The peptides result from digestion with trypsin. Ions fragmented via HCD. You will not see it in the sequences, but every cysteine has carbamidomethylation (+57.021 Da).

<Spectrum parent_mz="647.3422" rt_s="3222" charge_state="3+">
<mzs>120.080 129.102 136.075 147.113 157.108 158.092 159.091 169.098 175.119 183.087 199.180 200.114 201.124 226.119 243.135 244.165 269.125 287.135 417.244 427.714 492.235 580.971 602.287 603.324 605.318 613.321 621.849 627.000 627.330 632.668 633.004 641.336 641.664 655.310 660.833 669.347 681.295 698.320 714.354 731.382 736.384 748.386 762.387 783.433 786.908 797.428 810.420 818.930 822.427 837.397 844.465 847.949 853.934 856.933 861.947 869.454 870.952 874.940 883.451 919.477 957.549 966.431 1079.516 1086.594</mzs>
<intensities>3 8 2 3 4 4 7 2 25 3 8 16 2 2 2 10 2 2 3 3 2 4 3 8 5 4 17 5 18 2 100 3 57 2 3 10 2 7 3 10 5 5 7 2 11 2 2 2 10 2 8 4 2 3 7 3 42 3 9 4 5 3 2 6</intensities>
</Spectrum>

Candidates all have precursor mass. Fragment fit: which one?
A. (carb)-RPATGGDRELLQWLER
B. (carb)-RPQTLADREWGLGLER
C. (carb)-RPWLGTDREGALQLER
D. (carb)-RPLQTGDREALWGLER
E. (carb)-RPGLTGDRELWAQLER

Best fit: A

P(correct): 0.99
Fragment annotation: y1-H2O = 157.108, y1-NH3 = 158.092, W immonium = 159.091, internal-PA = 169.098, y1 = 175.119, b1 = 200.114, internal-EL = 243.135, y2-NH3 = 287.135, y3 = 417.244, b8++ = 427.714, b9++ = 492.235, y15+++ = 580.971, y4 = 603.324, b11++ = 605.318, y9++ = 621.849, precursor-H2O+++ = 641.336, precursor-NH3+++ = 641.664, b12-NH3++ = 660.833, b12++ = 669.347, b7-NH3 = 681.295, b7 = 698.320, y5-NH3 = 714.354, y5 = 731.382, y12++ = 736.384, b13++ = 762.387, y13++ = 786.908, b14-NH3++ = 810.420, b14++ = 818.930, y14++ = 822.427, b8-NH3 = 837.397, y6 = 844.465, y15-H2O++ = 861.947, y15++ = 870.952, b15-NH3++ = 874.940, b15++ = 883.451, y7 = 957.549, b9-NH3 = 966.431, b10-NH3 = 1079.516, y8 = 1086.594